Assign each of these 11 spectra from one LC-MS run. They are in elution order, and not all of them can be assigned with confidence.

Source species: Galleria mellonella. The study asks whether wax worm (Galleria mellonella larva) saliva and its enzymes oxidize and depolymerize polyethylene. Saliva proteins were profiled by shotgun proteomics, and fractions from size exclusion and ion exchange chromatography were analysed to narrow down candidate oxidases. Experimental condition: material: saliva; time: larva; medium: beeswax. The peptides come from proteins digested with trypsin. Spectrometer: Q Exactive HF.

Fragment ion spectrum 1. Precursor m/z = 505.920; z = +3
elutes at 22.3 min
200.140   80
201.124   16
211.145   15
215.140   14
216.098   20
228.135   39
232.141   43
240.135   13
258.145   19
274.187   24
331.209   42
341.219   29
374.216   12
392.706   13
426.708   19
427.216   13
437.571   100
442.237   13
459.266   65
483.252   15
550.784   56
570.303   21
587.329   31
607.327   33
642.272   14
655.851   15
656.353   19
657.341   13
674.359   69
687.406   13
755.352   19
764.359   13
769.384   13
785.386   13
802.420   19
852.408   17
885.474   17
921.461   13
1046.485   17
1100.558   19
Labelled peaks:
232.141 y2+ +GR
331.209 y3+ +V
459.266 y4+ +Q
587.329 y5+ +Q
674.359 y6+ +S
802.420 y7+ +Q
1046.485 y9+ +N(+0.98)E
228.135 b2+ +NL
341.219 b3+ +L
442.237 y4-NH3+
570.303 y5-NH3+
656.353 y6-H2O+
785.386 y7-NH3+
392.706 y7-H2O++
200.140 a2+
216.098 int(QS)
Top candidate: NLLEN(+0.98)EQSQQVGR [0.90]
Calculated monoisotopic mass: 1514.7325 Da
Backbone bonds with an ion: 9 of 12
Source protein: Apolipophorin isoform X1 (LOC113521068, A0A6J1X726)

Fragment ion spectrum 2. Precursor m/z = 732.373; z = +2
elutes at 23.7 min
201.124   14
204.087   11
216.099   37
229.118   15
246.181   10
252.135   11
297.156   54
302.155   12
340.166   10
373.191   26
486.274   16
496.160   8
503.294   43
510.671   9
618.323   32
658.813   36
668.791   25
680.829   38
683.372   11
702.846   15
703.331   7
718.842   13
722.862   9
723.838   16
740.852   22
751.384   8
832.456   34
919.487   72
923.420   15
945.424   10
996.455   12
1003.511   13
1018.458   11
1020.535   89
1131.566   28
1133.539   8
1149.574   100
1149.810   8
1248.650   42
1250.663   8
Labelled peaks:
503.294 y4+
618.323 y5+ +D
832.456 y7+ +TI
919.487 y8+ +S
1020.535 y9+ +T
1149.574 y10+ +E
1248.650 y11+ +V
216.099 b2+ +(+57.02)-GT
486.274 y4-NH3+
1003.511 y9-NH3+
1131.566 y10-H2O+
297.156 b3-H2O+
201.124 int(TV)
229.118 int(VE)
Top candidate: (+57.02)-GTVETSTIDNTIR [0.70]

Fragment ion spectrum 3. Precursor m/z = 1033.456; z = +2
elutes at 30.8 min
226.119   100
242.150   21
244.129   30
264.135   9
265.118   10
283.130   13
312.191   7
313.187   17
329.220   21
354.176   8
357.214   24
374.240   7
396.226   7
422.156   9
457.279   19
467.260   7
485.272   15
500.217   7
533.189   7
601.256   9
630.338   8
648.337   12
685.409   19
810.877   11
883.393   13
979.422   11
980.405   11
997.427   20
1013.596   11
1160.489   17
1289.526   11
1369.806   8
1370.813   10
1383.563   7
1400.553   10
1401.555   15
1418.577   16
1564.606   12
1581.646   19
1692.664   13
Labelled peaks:
283.130 y2+ +TY
883.393 y7+
997.427 y8+ +N
1160.489 y9+ +Y
1289.526 y10+ +E
1418.577 y11+ +E
1581.646 y12+ +Y
244.129 b3+ +ATA
357.214 b4+ +L
485.272 b5+ +Q
648.337 b6+ +Y
265.118 y2-H2O+
979.422 y8-H2O+
980.405 y8-NH3+
1400.553 y11-H2O+
1401.555 y11-NH3+
1564.606 y12-NH3+
1692.664 y13-NH3+
226.119 b3-H2O+
467.260 b5-H2O+
329.220 a4+
457.279 a5+
242.150 int(LQ)
313.187 int(ALQ)
422.156 int(YEE)
Top candidate: ATALQYEEYNKENNN(+0.98)TY [0.40]; else ATALQYEEYNKEN(+0.98)NNTY [0.30]; else ATALQYEEYNKENN(+0.98)NTY [0.25]
These differ only in where the modification sits.
Source protein: Juvenile hormone-binding protein-like (LOC113509632, A0A6J1W7P3)

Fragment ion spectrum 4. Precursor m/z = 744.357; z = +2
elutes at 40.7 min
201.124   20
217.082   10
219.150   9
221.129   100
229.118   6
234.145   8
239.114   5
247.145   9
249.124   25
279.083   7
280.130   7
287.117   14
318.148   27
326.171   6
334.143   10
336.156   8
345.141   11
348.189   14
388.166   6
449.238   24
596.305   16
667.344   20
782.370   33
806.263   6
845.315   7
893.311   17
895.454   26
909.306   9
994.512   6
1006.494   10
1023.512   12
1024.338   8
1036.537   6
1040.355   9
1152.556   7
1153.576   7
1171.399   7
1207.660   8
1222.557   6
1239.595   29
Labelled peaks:
234.145 y2+ +SK
348.189 y3+ +N
449.238 y4+ +T
596.305 y5+ +F
667.344 y6+ +A
782.370 y7+ +N(+0.98)
895.454 y8+ +L
1023.512 y9+ +Q
1152.556 y10+ +E
1239.595 y11+ +S
249.124 b2+ +TF
336.156 b3+ +S
1006.494 y9-NH3+
1222.557 y11-NH3+
318.148 b3-H2O+
221.129 a2+
201.124 int(LN(+0.98)-CO)
217.082 int(SE)
229.118 int(LN(+0.98))
334.143 int(N(+0.98)AF)
345.141 int(SEQ)
Top candidate: TFSEQLN(+0.98)AFTNSK [0.99]
Calculated monoisotopic mass: 1486.6940 Da
Backbone bonds with an ion: 10 of 12
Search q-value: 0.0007

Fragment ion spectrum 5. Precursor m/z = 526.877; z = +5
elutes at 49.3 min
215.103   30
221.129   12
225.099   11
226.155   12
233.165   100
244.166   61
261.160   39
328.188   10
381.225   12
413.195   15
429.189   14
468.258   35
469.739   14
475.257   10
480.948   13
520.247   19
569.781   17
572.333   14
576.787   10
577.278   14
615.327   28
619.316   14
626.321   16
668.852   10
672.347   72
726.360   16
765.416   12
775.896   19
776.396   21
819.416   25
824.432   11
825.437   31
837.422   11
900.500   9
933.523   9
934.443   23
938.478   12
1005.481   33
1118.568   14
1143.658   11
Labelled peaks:
244.166 y2+ +PK
381.225 y3+ +H
468.258 y4+ +S
615.327 y5+ +F
672.347 y6+ +G
1005.481 y9+ +ADF
1118.568 y10+ +I
261.160 b2+ +FL
475.257 b4+ +VD
226.155 y2-H2O+
775.896 y14-NH3++
233.165 a2+
215.103 int(VD)
225.099 int(SH)
328.188 int(LVD)
429.189 int(GFSH)
776.396 y14-NH3++ isotope
Top candidate: FLVDVTGSDKQHALIADFGFSHPK selected as M+1 [0.90]
Calculated monoisotopic mass: 2628.3336 Da
Backbone bonds with an ion: 9 of 23
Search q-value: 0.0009

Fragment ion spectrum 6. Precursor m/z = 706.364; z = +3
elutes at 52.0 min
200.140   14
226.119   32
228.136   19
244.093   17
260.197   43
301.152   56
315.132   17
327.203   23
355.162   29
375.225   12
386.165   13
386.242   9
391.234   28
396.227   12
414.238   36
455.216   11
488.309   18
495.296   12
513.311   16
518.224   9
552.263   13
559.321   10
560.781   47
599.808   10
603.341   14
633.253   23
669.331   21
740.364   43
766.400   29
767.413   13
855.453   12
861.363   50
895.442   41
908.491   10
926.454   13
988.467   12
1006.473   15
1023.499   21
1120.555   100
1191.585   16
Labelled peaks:
260.197 y2+ +IK
375.225 y3+ +D
488.309 y4+ +L
603.341 y5+ +D
766.400 y6+ +Y
895.442 y7+ +E
1023.499 y8+ +Q
1120.555 y9+ +P
560.781 y9++
1191.585 y10+ +A
301.152 b3+ +SVN
414.238 b4+ +L
513.311 b5+ +V
855.453 b9+
1006.473 y8-NH3+
552.263 y9-NH3++
396.227 b4-H2O+
495.296 b5-H2O+
908.491 b10-H2O+
386.242 a4+
200.140 int(NL-CO)
226.119 int(PQ)
228.136 int(NL)
244.093 int(N(+0.98)GA)
315.132 int(N(+0.98)GAA)
327.203 int(VNL)
355.162 int(PQE)
518.224 int(PQEY)
633.253 int(PQEYD)
Top candidate: SVNLVVN(+0.98)GAAAPQEYDLDIK [0.90]
Calculated monoisotopic mass: 2116.0688 Da
Backbone bonds with an ion: 13 of 19
Source protein: Apolipophorin isoform X1 (LOC113521068, A0A6J1X726)

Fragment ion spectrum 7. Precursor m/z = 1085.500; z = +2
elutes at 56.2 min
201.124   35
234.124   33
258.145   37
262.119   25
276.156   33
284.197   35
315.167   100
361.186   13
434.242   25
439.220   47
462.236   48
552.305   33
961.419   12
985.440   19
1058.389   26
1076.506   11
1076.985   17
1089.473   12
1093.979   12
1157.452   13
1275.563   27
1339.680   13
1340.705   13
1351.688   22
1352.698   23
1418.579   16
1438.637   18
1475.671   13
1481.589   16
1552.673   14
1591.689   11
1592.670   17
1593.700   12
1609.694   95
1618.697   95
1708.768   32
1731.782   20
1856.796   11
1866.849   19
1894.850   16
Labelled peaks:
276.156 y2+ +EK
439.220 y3+ +Y
552.305 y4+ +L
961.419 y8+
1089.473 y9+ +Q
1275.563 y10+ +W
1438.637 y11+ +Y
1552.673 y12+ +N
1609.694 y13+ +G
1708.768 y14+ +V
985.440 y16++ +NF
201.124 b2+ +SI
315.167 b3+ +N
462.236 b4+ +F
1618.697 b14+
1731.782 b15+ +L
1894.850 b16+ +Y
258.145 y2-H2O+
1591.689 y13-H2O+
1592.670 y13-NH3+
434.242 a4+
1866.849 a16+
1076.985 parent-NH3++
234.124 int(NF-CO)
262.119 int(NF)
361.186 int(NFV)
Top candidate: SINFVGNYWQSNADLYEK, carrying a sodium ion in place of a proton (+21.982 Da) at an undetermined site [0.90]
Source protein: Arylphorin (LOC113516268, Q24995)

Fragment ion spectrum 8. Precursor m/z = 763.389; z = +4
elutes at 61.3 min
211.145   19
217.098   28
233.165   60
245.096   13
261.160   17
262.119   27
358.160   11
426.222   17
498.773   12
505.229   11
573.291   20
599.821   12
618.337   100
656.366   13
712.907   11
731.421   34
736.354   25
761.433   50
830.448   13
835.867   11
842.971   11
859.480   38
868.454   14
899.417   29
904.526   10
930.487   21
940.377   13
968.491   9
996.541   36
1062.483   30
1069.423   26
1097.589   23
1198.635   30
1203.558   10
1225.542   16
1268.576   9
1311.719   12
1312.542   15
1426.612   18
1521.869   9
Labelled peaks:
618.337 y5+
731.421 y6+ +I
859.480 y7+ +Q
996.541 y8+ +H
498.773 y8++
1097.589 y9+ +T
1198.635 y10+ +T
599.821 y10++
1311.719 y11+ +L
656.366 y11++
712.907 y12++ +L
1521.869 y13+ +P
761.433 y13++
842.971 y14++ +Y
868.454 y22+++
930.487 y23+++ +W
968.491 y24+++ +N
262.119 b2+ +FN
1203.558 b10+
245.096 b2-NH3+
211.145 int(PL)
Top candidate: FNWN(+0.98)DRLQAGYYPLLTTHQIPFAQR [0.75]; else FNWNDRLQ(+0.98)AGYYPLLTTHQIPFAQR [0.15]
These differ only in where the modification sits.
Source protein: Arylphorin-like (LOC113516215, A0ABM3N0F0)

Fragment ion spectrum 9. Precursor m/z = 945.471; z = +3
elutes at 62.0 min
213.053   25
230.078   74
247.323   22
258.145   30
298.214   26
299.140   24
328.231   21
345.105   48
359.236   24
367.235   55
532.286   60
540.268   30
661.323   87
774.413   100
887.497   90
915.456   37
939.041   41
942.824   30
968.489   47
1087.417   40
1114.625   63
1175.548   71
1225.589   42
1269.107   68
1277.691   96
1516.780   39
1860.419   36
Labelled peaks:
532.286 y5+
661.323 y6+ +E
774.413 y7+ +L
887.497 y8+ +L
1114.625 y10+ +NL
1277.691 y11+ +Y
968.489 y17++
1225.589 y23++
1269.107 y24++ +S
298.214 b3+ +ALL
367.235 b4-H2O+
230.078 int(GGD)
Top candidate: ALLSVGGDADN(+0.98)DDANKYNLLLESAQAR [0.40]; else ALLSVGGDADNDDAN(+0.98)KYNLLLESAQAR [0.30]; else ALLSVGGDADNDDANKYNLLLESAQAR selected as M+1 [0.15]

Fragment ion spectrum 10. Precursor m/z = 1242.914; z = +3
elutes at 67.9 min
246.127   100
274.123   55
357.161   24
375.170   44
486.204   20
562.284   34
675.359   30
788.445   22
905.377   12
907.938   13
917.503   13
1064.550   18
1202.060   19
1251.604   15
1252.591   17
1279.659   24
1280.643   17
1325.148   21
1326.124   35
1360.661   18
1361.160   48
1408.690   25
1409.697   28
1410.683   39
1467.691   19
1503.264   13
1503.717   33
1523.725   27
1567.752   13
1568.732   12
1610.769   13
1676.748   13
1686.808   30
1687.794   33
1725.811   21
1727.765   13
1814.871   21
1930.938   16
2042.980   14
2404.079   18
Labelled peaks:
562.284 y4+
675.359 y5+ +L
788.445 y6+ +L
917.503 y7+ +E
1064.550 y8+ +F
1279.659 y10+ +SQ
1408.690 y11+ +E
1523.725 y12+ +D
1686.808 y13+ +Y
1814.871 y14+ +K
907.938 y14++
2042.980 y16+ +LD
1202.060 y20++
1251.604 y21++ +V
1325.148 y22++ +F
1360.661 y23++ +A
1467.691 y25++ +DV
1610.769 y28++ +SQA
1725.811 y30++ +TE
274.123 b2+ +C(+57.02)L
375.170 b3+ +T
905.377 b8+
357.161 b3-H2O+
486.204 b4-H2O+
246.127 a2+
1361.160 y23++ isotope
1409.697 y11+ isotope
Top candidate: C(+57.02)LTESQADVAFVSSADLDKYDESQFELLC(+57.02)LNR selected as M+3 [0.99]
Calculated monoisotopic mass: 3722.7080 Da
Backbone bonds with an ion: 20 of 31
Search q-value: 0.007
Source protein: Transferrin (LOC113509694, Q6UQ29)

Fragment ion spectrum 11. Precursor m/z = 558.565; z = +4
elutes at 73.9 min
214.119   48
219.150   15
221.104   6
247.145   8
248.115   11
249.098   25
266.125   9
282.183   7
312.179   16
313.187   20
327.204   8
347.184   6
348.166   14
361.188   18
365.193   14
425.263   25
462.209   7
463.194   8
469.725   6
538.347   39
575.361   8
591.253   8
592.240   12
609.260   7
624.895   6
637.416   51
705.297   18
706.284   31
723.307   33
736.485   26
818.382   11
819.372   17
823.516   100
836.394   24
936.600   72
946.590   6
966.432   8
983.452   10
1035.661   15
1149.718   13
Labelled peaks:
312.179 y2+ +HR
425.263 y3+ +L
538.347 y4+ +I
637.416 y5+ +V
736.485 y6+ +V
823.516 y7+ +S
936.600 y8+ +L
1035.661 y9+ +V
1149.718 y10+ +N
575.361 y10++
624.895 y11++ +V
266.125 b2+ +QH
365.193 b3+ +V
609.260 b5+ +N(+0.98)E
723.307 b6+ +N
836.394 b7+ +L
983.452 b8+ +F
248.115 b2-H2O+
249.098 b2-NH3+
347.184 b3-H2O+
348.166 b3-NH3+
462.209 b4-H2O+
463.194 b4-NH3+
591.253 b5-H2O+
592.240 b5-NH3+
705.297 b6-H2O+
706.284 b6-NH3+
818.382 b7-H2O+
819.372 b7-NH3+
966.432 b8-NH3+
214.119 int(VN)
219.150 int(FV-CO)
247.145 int(FV)
313.187 int(VNV)
327.204 int(NVL)
361.188 int(FVN)
Top candidate: QHVN(+0.98)ENLFVNVLSVVILHR [0.95]
Calculated monoisotopic mass: 2230.2222 Da
Backbone bonds with an ion: 15 of 18
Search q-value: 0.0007